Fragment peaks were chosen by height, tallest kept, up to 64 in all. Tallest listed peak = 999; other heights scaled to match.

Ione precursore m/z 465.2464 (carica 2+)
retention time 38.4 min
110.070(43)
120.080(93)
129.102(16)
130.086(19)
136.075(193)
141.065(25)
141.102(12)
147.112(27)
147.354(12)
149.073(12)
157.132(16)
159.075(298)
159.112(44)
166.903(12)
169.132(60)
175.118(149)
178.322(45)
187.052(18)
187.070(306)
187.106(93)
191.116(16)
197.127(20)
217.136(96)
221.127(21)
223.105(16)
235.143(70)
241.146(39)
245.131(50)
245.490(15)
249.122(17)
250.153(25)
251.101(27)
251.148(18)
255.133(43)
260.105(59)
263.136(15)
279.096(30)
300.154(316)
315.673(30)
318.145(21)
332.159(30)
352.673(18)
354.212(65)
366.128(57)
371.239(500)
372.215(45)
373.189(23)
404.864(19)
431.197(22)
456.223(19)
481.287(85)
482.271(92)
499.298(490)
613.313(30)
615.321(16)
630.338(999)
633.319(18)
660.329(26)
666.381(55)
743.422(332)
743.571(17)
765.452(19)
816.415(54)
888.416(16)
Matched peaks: 175.118 is y1+ +R, 371.239 is y3+ +PV, 499.298 is y4+ +Q, 250.153 is y4++, 630.338 is y5+ +M, 315.673 is y5++, 743.422 is y6+ +L, 372.215 is y6++, 187.070 is b2+ +DA, 300.154 is b3+ +L, 431.197 is b4+ +M, 354.212 is y3-NH3+, 481.287 is y4-H2O+, 482.271 is y4-NH3+, 613.313 is y5-NH3+, 159.075 is a2+, 169.132 is int PV-CO, 197.127 is int PV, 217.136 is int LM-CO, 245.131 is int LM, 260.105 is int MQ, 373.189 is int LMQ, 456.223 is int MQPV
Peptide candidates:
- DALMQPVR (99%)
Mods: none; Elemental formula: C39H68N12O12S; Precursor error: -1.9 ppm; Share of listed intensity explained: 75%

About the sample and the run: Organisms in this study: Yarrowia lipolytica and Rhodotorula toruloides. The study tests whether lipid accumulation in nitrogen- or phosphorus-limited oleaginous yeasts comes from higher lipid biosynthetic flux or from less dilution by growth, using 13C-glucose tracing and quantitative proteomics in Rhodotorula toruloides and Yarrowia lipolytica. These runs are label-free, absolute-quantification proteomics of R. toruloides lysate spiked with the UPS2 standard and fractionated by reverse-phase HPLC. Experimental condition: strain: IFO0880; material: cells; method: label-free data-dependent acquisition, Orbitrap Fusion Lumos. Peptides were generated by digestion with trypsin. Fragmentation mode: HCD.